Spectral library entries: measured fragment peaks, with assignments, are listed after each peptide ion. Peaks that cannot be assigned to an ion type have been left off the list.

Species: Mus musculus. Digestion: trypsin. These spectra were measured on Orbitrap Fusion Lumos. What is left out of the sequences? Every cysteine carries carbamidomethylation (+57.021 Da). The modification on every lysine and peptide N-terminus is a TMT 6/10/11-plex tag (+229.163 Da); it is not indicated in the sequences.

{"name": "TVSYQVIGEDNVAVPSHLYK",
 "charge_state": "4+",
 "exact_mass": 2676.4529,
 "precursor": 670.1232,
 "productMz": [136.076,230.171,331.219,376.277,395.245,430.287,487.288,499.309,517.319,539.340,652.388,652.424,680.383,780.446,789.483,808.441,876.514,907.509,973.567,1072.635,1143.671],
 "abundance": [46,62,15,59,14,17,22,22,54,56,9,34,36,17,12,100,10,35,80,8,8],
 "ion": ["Y immonium","tag ion","b1","y1","y4++","b2","y6++","b3-H2O","b3","y2","a4","y3","b4","a5","y4","b5","y5","b6","y6","y7","y8"]}
Est. probability: 0.99

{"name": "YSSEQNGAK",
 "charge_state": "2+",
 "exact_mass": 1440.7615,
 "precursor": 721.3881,
 "productMz": [136.076,230.171,376.277,539.300,567.294,601.352,618.379,696.338,729.410,746.438,875.479],
 "abundance": [41,100,38,4,13,10,20,9,16,15,23],
 "ion": ["Y immonium","tag ion","y1","a3","b3","y4-NH3","y4","b4","y5-NH3","y5","y6"]}
Est. probability: 0.95

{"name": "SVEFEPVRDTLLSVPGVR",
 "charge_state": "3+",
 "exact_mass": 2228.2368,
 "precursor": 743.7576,
 "productMz": [120.081,158.093,175.119,230.171,254.150,289.209,314.183,317.203,411.236,416.272,428.263,545.315,614.363,664.390,692.384,704.919,705.421,727.449,793.432,821.427,840.532,842.970,851.969,852.469,941.580,942.583,1056.607],
 "abundance": [34,13,56,100,16,8,10,22,45,12,29,41,19,12,62,23,36,17,13,52,11,19,11,21,15,17,17],
 "ion": ["F immonium","y1-NH3","y1","tag ion","int. VPG","a1","y3-NH3","b1","y4-NH3","b2","y4","b3","y6","a4","b4","y13++","y13++ iso1","y7","a5","b5","y8","y15++","b13++","b13++ iso1","y9","y9 iso1","y10"]}
Est. probability: 0.99

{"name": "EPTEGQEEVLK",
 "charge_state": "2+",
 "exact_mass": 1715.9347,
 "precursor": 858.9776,
 "productMz": [230.170,331.218,359.213,376.276,489.360,658.359,686.357,1031.594,1032.590,1129.519,1358.740],
 "abundance": [100,39,50,40,13,11,9,10,10,13,13],
 "ion": ["tag ion","a1","b1","y1","y2","a4","b4","y7","y7 iso1","b8","y10"]}
Est. probability: 0.99